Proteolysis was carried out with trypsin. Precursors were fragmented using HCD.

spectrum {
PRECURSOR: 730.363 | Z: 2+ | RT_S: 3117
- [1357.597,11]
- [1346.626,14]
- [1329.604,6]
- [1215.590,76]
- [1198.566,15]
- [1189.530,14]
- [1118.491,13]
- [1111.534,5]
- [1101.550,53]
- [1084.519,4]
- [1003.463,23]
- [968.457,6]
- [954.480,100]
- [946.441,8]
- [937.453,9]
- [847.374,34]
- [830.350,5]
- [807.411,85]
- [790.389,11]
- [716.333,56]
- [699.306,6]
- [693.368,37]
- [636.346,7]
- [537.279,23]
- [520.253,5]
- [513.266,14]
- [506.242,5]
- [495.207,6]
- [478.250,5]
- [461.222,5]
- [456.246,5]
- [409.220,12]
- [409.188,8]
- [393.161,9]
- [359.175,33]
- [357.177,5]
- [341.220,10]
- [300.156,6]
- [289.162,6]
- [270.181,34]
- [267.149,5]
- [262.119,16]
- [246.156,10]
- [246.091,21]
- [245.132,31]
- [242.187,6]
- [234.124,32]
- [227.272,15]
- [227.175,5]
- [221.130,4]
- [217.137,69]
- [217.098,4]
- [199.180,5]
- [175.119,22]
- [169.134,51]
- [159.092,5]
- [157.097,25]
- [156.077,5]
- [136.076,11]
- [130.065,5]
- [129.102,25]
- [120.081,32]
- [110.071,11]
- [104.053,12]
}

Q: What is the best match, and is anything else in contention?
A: IMNFFNGVQYAR
Assignment confidence: confident, 99%

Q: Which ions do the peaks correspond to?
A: y(1) at 175.119, y(2) at 246.156, y(3) at 409.220, y(4) at 537.279, y(5) at 636.346, y(6) at 693.368, y(7) at 807.411, y(8) at 954.480, y(9) at 1101.550, y(10) at 1215.590, y(11) at 1346.626, b(2) at 245.132, b(3) at 359.175, b(4) at 506.242, y(4)-NH3 at 520.253, y(7)-NH3 at 790.389, y(8)-NH3 at 937.453, y(9)-NH3 at 1084.519, y(10)-NH3 at 1198.566, y(11)-NH3 at 1329.604, a(2) at 217.137, a(4) at 478.250, int(GV-CO) at 129.102, int(GV) at 157.097, int(NF-CO) at 234.124, int(MN) at 246.091, int(NF) at 262.119, int(MNF) at 393.161, int(NFF) at 409.188, immonium M at 104.053, immonium F at 120.081, immonium Y at 136.076

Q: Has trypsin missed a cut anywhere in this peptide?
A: Missed cleavages: none.

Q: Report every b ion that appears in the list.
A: b2, b3 and b4.

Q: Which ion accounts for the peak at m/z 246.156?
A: The peak at m/z 246.156 is assigned to y(2), which represents the last 2 residues (AR), charge 1+.